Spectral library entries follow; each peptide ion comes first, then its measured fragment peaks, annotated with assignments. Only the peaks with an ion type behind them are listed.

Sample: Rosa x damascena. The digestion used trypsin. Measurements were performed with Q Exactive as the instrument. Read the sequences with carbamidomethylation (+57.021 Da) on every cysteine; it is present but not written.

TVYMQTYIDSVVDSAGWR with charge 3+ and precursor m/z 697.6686
136.0758	2553 Y immonium
173.1289	3184 a2
175.1195	3394 y1
201.1237	2021 b2
418.2195	1725 y3
489.2608	1124 y4
576.2894	6036 y5
691.3162	8766 y6
790.3850	9999 y7
869.3870	1714 b7-H2O
887.4012	1830 b7
889.4440	1206 y8
976.4899	1187 y9
1091.5127	1764 y10
Match confidence: very strong, 99%

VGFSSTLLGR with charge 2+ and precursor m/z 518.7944
120.0812	9999 F immonium
129.1027	1218 a2
157.0975	1595 b2
175.1190	1711 y1
207.1132	630 internal FS-CO
232.1404	1017 y2
235.1072	772 internal FS
345.2243	1033 y3
458.3091	928 y4
559.3552	1627 y5
646.3891	3606 y6
715.4044	475 y7-H2O
733.4206	5888 y7
880.4897	1424 y8
937.5101	4314 y9
Match confidence: very strong, 99%

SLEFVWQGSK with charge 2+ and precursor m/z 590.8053
102.0555	500 E immonium
120.0815	590 F immonium
129.1028	411 y1-H2O
159.0917	932 W immonium
173.1287	9999 a2
201.1237	4150 b2
249.1237	484 internal EF-CO
277.1182	569 internal EF
291.1667	1429 y3
315.1457	470 internal WQ
330.1657	1005 b3
401.2139	448 y4-H2O
402.1999	617 y4-NH3
419.2278	836 y4
605.3042	3391 y5
704.3713	2002 y6
851.4429	3108 y7
962.4719	620 y8-H2O
980.4852	3127 y8
Match confidence: very strong, 99%